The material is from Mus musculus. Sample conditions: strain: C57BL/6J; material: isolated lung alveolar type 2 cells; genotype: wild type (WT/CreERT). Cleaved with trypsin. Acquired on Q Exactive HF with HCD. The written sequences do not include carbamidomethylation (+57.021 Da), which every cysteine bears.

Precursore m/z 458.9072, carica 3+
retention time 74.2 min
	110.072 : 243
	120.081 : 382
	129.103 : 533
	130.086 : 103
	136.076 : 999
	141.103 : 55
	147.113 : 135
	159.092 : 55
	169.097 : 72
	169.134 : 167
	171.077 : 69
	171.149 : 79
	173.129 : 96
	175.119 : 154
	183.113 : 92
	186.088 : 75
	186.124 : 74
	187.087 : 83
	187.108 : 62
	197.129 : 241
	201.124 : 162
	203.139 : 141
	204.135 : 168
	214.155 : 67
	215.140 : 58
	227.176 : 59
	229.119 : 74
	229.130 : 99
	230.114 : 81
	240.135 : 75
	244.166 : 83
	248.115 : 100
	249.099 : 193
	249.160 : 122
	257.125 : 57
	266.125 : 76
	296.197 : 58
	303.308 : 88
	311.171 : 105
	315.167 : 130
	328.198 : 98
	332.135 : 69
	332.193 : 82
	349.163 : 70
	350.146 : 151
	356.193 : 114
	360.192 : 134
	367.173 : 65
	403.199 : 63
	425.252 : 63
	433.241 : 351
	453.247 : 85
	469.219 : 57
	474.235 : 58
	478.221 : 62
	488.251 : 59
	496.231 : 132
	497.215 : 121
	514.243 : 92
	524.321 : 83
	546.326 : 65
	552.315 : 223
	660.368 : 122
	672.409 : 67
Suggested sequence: QHTFIDSLTQGK [confident, 99%]
Modifications: none
Elemental formula: C60H95N17O20
Theoretical neutral mass: 1373.6939 Da
Share of listed intensity explained: 40%
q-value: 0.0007
Species: Mus musculus
Measured neutral mass: 1373.700 Da
Order not fixed by the main ion series: Q1-H2, I5-S7
Peak assignments:
110.07 imm. H
120.08 imm. F
129.10 y1-H2O
130.09 y1-NH3
147.11 y1
186.12 y2-H2O
187.11 y2-NH3
204.14 y2
248.12 b2-H2O
249.10 b2-NH3
266.13 b2
315.17 y3-NH3
332.19 y3
349.16 b3-H2O
350.15 b3-NH3
367.17 b3
433.24 y4
496.23 b4-H2O
497.22 b4-NH3
514.24 b4
546.33 y5